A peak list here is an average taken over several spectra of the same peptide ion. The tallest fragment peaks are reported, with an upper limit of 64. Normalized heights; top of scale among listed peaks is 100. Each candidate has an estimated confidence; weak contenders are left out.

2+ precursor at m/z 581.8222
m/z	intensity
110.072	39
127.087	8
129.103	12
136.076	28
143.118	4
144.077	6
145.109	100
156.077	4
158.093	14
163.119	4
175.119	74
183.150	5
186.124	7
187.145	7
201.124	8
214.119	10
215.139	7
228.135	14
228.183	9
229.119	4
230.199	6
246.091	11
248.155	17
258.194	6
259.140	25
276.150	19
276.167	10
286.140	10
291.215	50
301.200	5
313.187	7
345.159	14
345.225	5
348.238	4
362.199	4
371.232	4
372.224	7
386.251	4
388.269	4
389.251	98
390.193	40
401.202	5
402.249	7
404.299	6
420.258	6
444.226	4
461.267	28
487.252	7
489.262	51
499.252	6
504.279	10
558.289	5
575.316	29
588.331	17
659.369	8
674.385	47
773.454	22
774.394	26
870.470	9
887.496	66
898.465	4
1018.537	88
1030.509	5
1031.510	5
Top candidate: (+144.10)-MNVVADITR (confidence 99%)
Mods: an iTRAQ 4-plex tag on the N-terminus
Theoretical neutral mass: 1161.6298 Da
Matched intensity: 62%
Bond coverage: 8 of 8
Order not fixed by the main ion series: none
Assignments:
- intact tag, 145.109
- y1-NH3+, 158.093
- y1+, 175.119
- int. NV-CO, 186.124
- int. IT-CO, 187.145
- int. DI-CO, 201.124
- int. NV, 214.119
- int. IT, 215.139
- int. DI, 229.119
- a1+, 248.155
- y2-NH3+, 259.140
- b1+, 276.150
- y2+, 276.167
- int. VAD, 286.140
- int. NVV, 313.187
- a2+, 362.199
- y3-NH3+, 372.224
- y3+, 389.251
- b2+, 390.193
- int. ADIT, 401.202
- a3+, 461.267
- y4-NH3+, 487.252
- b3+, 489.262
- y4+, 504.279
- y5-NH3+, 558.289
- y5+, 575.316
- b4+, 588.331
- b5+, 659.369
- y6+, 674.385
- y7+, 773.454
- b6+, 774.394

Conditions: Sample species: Plasmodium falciparum. MS/MS fragmentation: HCD.